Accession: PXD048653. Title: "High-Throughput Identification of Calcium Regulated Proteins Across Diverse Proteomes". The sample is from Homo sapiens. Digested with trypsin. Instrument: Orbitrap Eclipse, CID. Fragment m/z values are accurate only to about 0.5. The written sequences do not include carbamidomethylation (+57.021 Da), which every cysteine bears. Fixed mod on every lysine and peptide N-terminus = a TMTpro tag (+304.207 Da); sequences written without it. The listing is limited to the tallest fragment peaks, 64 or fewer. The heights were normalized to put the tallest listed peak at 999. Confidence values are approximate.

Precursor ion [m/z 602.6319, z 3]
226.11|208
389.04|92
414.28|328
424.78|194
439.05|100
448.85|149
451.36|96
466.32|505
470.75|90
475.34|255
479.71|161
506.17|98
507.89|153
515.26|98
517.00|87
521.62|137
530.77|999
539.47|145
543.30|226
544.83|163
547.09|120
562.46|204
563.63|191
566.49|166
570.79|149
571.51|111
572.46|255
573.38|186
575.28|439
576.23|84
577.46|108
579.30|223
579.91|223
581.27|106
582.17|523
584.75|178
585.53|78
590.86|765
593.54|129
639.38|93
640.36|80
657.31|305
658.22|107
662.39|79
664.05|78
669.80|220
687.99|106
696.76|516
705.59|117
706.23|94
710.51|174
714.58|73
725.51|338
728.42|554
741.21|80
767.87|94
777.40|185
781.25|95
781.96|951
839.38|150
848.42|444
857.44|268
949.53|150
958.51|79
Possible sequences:
#1 ELDDATEANEGLS(-h2o)R | 0.90
Modified residues: dehydration on S13
Intensity explained: 48%
Backbone bonds with an ion: 10 of 13
From protein: Myosin-10 (MYH10, P35580)
Species: Homo sapiens
Neutral mass: 1804.874 Da
Matched peaks:
b7-H2O++	530.77
b12++	781.96
y7	728.42
b10++	696.76
b5	848.42
b8++	575.28
b11++	725.51
y4	414.28
y6	657.31
y8	857.44
y5	543.30
y2-H2O	226.11
b4	777.40
y9++	479.71
b6	949.53
y6 isotope	658.22
b10-H2O++	687.99
y10++	515.26
y6-H2O	639.38
y9	958.51
b3	662.39